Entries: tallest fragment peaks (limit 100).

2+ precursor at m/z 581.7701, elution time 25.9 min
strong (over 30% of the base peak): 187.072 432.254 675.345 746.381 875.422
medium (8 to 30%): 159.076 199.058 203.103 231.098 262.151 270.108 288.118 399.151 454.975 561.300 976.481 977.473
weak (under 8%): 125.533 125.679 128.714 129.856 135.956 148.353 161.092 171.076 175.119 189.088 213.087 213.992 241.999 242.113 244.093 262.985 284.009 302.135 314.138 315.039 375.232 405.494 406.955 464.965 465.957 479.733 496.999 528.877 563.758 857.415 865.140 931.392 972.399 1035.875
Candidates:
#1 DATEANEGLSR, probability 0.99
Modifications: none; Calculated monoisotopic mass: 1161.5262 Da; Error: -0.5 ppm; Explained intensity: 72%; Source protein: Myosin-10 (MYH10, P35580); Residues: 1909-1919; Protein's organism: Homo sapiens; Measured neutral mass: 1161.526 Da; Order taken from the database: D1-A2
Explained peaks:
159.076: a2
175.119: y1
187.072: b2
203.103: int. TE-CO
213.087: int. TE-H2O
231.098: int. TE
244.093: int. NE
262.151: y2
270.108: b3-H2O
288.118: b3
302.135: int. ATE
375.232: y3
399.151: b4-H2O
432.254: y4
479.733: y9-H2O^2
561.300: y5
675.345: y6
746.381: y7
857.415: y8-H2O
875.422: y8

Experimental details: Taxonomy: Homo sapiens. Fragmentation type: HCD.